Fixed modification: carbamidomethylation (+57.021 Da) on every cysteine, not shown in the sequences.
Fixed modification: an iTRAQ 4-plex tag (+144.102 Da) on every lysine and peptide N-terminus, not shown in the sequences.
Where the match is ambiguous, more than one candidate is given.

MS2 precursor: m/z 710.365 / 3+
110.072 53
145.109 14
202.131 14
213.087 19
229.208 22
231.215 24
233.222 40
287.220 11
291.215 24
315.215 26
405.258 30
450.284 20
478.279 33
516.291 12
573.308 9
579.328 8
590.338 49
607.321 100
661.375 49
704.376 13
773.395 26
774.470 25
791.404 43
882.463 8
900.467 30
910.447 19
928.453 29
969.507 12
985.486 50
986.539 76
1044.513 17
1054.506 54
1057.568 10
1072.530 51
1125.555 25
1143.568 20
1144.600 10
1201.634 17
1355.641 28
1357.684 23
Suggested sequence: GLYEPSHGSAPDIAGQNK
Certainty: 0.99
Formula: C87[13C]6H145N25[15N]2O30 | Calculated mass: 2128.0793 Da | Share of listed intensity explained: 75% | Taxon: Neisseria gonorrhoeae | Order not shown by the fragments: P11-D12, G15-Q16
Fragment matches: immonium H 110.072, whole tag 145.109, b(1) 202.131, int(PD) 213.087, a(2) 287.220, y(1) 291.215, b(2) 315.215, y(2) 405.258, a(3) 450.284, b(3) 478.279, y(3)-NH3 516.291, y(4)-NH3 573.308, a(4) 579.328, y(4) 590.338, b(4) 607.321, y(5) 661.375, b(5) 704.376, b(6)-H2O 773.395, b(6) 791.404, b(7)-H2O 910.447, y(8)-NH3 969.507, b(8) 985.486, y(8) 986.539, b(9)-H2O 1054.506, y(9) 1057.568, b(10)-H2O 1125.555, y(10) 1144.600, y(11) 1201.634, b(12) 1355.641

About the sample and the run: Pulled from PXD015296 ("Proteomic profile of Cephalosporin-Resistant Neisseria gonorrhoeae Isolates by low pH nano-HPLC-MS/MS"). Taxonomy: Neisseria gonorrhoeae. Experimental condition: material: cells; medium: GC agar; time: 20 h growth; extract: whole-cell lysate, tryptic peptides; itraq channels: reference strain ATCC 49226 (114) and three cephalosporin-resistant clinical isolates (115, 116, 117). Digestion was done with trypsin. Mass spectrometer used: Q Exactive.